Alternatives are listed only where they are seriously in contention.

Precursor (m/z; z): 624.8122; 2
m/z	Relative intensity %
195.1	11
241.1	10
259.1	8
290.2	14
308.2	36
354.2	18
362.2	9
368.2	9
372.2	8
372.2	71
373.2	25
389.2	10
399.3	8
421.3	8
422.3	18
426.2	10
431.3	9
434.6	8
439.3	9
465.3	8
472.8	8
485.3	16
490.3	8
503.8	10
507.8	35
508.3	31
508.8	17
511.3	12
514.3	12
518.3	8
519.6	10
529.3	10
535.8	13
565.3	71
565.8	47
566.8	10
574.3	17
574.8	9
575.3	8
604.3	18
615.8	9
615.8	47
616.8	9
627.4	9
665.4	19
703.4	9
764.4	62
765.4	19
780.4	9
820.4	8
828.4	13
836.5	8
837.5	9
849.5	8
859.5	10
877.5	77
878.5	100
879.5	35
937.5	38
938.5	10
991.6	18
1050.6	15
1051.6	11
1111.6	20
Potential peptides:
* HGILEDVIHDT, probability 0.99
Mass error: -3.8 ppm
Intensity explained: 47%
Source protein: Carboxypeptidase Y inhibitor (TFS1, P14306)
Position in protein: 18-28
Taxon: Saccharomyces cerevisiae
Fragment annotation:
y3 372.2
y4 485.3
y7 828.4
y10 1111.6
b2 195.1
b3 308.2
b4 421.3
b6 665.4
b7 764.4
b8 877.5
b8(2+) 439.3
b9(2+) 507.8
b10(2+) 565.3
y3-H2O 354.2
b3-H2O 290.2
b8-H2O 859.5
a8 849.5
parent-H2O(2+) 615.8
y3 isotope 373.2
b7 isotope 765.4

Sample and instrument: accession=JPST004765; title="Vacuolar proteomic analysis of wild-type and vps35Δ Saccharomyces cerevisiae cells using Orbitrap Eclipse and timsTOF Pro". The sample is from Saccharomyces cerevisiae. The proteins underwent trypsin digestion. Fragment tolerance: 0.5 m/z.